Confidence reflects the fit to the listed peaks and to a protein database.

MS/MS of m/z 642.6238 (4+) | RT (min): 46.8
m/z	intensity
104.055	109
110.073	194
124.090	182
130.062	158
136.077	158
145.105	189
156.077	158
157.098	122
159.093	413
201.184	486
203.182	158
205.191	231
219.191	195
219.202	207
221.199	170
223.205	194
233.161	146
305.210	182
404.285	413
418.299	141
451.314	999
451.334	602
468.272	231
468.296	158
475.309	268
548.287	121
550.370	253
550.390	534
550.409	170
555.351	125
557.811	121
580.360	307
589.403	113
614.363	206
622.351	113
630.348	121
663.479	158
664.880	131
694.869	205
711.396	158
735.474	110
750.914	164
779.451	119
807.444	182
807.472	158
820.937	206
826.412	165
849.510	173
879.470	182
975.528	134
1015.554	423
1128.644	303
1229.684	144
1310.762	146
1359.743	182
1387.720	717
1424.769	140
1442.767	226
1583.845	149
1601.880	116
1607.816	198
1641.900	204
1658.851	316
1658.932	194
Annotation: [(110.073, "Imm-H"), (404.285, "b1"), (451.314, "y1"), (475.309, "b2"), (550.390, "y2"), (663.479, "y3"), (735.474, "b4"), (750.914, "b12++"), (820.937, "b14-H2O++"), (849.510, "b6"), (879.470, "b15++"), (1387.720, "b11"), (1583.845, "b13-H2O"), (1601.880, "b13"), (1658.851, "b14")]
Top hit: [+304.2054]-VAIFGGTHGNELTGVFLVK[+304.2054] - 99%
Modified residues: an iTRAQ 8-plex tag on the N-terminus and an iTRAQ 8-plex tag on K19
Calculated monoisotopic mass: 2566.4733 Da
Error: -2.8 ppm
Explained intensity: 33%
Backbone bonds with an ion: 12 of 18
Source protein: Aspartoacylase (ASPA, A0ABI7ZW34)
Location: 14-32
Observed mass: 2566.466 Da
Order not shown by the fragments: I3-F4, T7-E11

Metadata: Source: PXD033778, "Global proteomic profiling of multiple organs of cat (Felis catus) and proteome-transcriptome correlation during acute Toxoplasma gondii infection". The sample comes from Felis catus. The sample: time: 7 days post-infection. The peptides result from digestion with trypsin. MS/MS acquired on TripleTOF 5600.